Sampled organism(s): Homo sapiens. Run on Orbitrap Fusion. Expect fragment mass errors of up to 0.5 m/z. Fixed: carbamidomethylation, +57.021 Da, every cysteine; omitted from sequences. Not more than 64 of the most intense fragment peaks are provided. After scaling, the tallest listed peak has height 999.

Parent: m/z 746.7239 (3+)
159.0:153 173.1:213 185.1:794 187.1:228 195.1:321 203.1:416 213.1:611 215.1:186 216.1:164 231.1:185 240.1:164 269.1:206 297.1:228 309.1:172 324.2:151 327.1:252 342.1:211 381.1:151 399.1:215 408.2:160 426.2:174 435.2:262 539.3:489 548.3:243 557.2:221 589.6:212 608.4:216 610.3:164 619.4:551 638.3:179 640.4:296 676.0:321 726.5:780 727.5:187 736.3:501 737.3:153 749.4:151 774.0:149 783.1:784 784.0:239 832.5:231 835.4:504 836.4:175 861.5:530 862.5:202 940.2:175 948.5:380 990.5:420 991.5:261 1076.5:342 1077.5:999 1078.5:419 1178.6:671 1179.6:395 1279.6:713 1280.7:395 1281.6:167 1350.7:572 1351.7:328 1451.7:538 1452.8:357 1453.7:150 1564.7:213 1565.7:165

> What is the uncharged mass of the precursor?
Taking the proton mass 1.00728 off the m/z and then multiplying by 3 gives 2237.150 Da.

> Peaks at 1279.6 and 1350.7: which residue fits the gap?
The peaks are 71.1 apart, matching alanine (A) with residue mass 71.0.

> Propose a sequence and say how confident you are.
  ETEGGTVLTATTSELEAINK[Label:13C(6)15N(2)]R[Label:13C(6)15N(4)]: 0.99

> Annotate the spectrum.
185.1 = y1, 203.1 = a2, 213.1 = b2-H2O, 231.1 = b2, 342.1 = b3-H2O, 399.1 = b4-H2O, 435.2 = y3, 539.3 = y9 2+, 548.3 = y4, 557.2 = b6-H2O, 619.4 = y5, 640.4 = y11 2+, 676.0 = y12 2+, 726.5 = y13 2+, 774.0 = y14-H2O 2+, 783.1 = y14 2+, 832.5 = y15 2+, 861.5 = y7, 862.5 = y7 M+1, 940.2 = y18 2+, 990.5 = y8, 991.5 = y8 M+1, 1077.5 = y9, 1078.5 = y9 M+1, 1178.6 = y10, 1179.6 = y10 M+1, 1279.6 = y11, 1280.7 = y11 M+1, 1350.7 = y12, 1351.7 = y12 M+1, 1451.7 = y13, 1452.8 = y13 M+1, 1564.7 = y14, 1565.7 = y14 M+1